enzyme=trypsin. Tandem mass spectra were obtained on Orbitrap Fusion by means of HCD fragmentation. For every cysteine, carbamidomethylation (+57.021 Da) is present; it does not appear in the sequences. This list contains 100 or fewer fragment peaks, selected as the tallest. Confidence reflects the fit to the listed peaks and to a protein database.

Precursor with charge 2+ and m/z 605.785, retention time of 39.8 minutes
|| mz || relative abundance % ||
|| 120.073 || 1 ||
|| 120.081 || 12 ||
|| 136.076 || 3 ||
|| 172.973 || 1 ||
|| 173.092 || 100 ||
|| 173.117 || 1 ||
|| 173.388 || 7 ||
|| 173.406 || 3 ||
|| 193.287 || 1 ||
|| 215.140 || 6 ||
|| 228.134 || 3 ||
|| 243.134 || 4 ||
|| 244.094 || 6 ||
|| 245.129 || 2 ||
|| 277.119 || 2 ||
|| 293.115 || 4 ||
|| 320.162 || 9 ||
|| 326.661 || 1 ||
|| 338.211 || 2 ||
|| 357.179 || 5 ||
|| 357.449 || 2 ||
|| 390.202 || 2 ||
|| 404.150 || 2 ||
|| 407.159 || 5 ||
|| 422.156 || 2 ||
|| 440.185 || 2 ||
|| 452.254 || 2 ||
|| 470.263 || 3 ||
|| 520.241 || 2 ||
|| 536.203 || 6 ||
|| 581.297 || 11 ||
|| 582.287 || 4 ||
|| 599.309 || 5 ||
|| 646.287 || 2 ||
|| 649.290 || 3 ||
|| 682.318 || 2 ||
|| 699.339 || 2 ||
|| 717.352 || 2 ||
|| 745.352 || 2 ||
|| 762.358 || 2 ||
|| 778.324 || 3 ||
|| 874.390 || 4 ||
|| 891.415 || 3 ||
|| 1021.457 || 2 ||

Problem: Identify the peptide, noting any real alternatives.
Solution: ELLNEYEFPG
How sure: high

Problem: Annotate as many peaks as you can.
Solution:
| m/z | ion |
|---|---|
| 173.09 | y2 |
| 120.08 | imm. F |
| 581.30 | b5-H2O |
| 320.16 | y3 |
| 244.09 | NE internal |
| 215.14 | a2 |
| 536.20 | NEYE internal |
| 599.31 | b5 |
| 407.16 | NEY internal |
| 357.18 | LNE internal |
| 293.12 | EY internal |
| 243.13 | b2 |
| 582.29 | b5-NH3 |
| 874.39 | b7-NH3 |
| 136.08 | imm. Y |
| 228.13 | LN internal |
| 470.26 | b4 |
| 891.42 | b7 |
| 440.19 | YEF internal |
| 762.36 | b6 |
| 277.12 | EF internal |
| 1021.46 | b8-NH3 |
| 745.35 | b6-NH3 |
| 452.25 | b4-H2O |
| 338.21 | b3-H2O |
| 422.16 | EYE internal |
| 520.24 | LNEY internal |
| 245.13 | FP internal |

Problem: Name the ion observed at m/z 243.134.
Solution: m/z 243.134: b2, the first 2 residues (EL), charge 1+.